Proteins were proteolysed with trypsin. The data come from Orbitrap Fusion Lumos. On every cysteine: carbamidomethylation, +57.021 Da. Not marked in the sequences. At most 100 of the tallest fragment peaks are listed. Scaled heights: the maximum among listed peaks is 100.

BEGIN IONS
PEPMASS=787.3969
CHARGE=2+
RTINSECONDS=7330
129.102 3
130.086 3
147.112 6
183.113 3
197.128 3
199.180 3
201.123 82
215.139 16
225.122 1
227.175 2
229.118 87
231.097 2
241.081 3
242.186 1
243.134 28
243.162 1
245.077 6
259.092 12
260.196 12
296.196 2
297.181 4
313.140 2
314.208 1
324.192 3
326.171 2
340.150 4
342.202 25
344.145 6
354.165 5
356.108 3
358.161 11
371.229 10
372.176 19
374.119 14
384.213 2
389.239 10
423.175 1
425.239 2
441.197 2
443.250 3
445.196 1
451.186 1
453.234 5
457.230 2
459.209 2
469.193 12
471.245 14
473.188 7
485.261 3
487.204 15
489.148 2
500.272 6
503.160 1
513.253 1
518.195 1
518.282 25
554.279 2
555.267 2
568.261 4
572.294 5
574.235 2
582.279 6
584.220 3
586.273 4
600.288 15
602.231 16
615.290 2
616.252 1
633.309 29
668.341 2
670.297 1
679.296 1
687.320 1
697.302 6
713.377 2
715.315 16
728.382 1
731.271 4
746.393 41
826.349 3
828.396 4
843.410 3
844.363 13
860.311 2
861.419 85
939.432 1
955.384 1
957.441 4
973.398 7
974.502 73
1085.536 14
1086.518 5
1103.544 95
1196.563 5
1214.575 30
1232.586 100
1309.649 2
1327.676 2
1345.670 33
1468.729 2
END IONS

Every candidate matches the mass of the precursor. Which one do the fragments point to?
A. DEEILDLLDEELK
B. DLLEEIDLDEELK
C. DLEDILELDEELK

Candidate B. Ion matches (b and y): 13 for A, 17 for B and 12 for C.

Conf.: 99%
What each peak is:
* 1232.586 = y10
* 1103.544 = y9
* 229.118 = b2
* 861.419 = y7
* 201.123 = a2
* 974.502 = y8
* 746.393 = y6
* 1345.670 = y11
* 1214.575 = y10-H2O
* 633.309 = y5
* 243.134 = internal-LE
* 342.202 = b3
* 518.282 = y4
* 372.176 = internal-LEE
* 215.139 = internal-LE-CO
* 600.288 = b5
* 487.204 = internal-EEID
* 1085.536 = y9-H2O
* 471.245 = b4
* 374.119 = internal-DEE
* 259.092 = internal-EE
* 260.196 = y2
* 358.161 = internal-EID
* 389.239 = y3
* 371.229 = y3-H2O
* 473.188 = internal-DLDE
* 245.077 = internal-DE
* 147.112 = y1
* 500.272 = y4-H2O
* 344.145 = internal-DLD
* 582.279 = b5-H2O
* 1086.518 = y9-NH3
* 354.165 = internal-LEE-H2O
* 572.294 = a5
* 453.234 = b4-H2O
* 828.396 = b7
* 340.150 = internal-EID-H2O
* 356.108 = internal-DEE-H2O
* 241.081 = internal-EE-H2O
* 443.250 = a4
* 843.410 = y7-H2O
* 485.261 = internal-LLEE
* 129.102 = y1-H2O
* 324.192 = b3-H2O
* 130.086 = y1-NH3
* 199.180 = internal-LL-CO
* 231.097 = internal-EE-CO
* 457.230 = internal-IDLD
* 227.175 = internal-LL
* 713.377 = b6
* 728.382 = y6-H2O
* 242.186 = y2-H2O
* 314.208 = a3
* 225.122 = internal-LE-H2O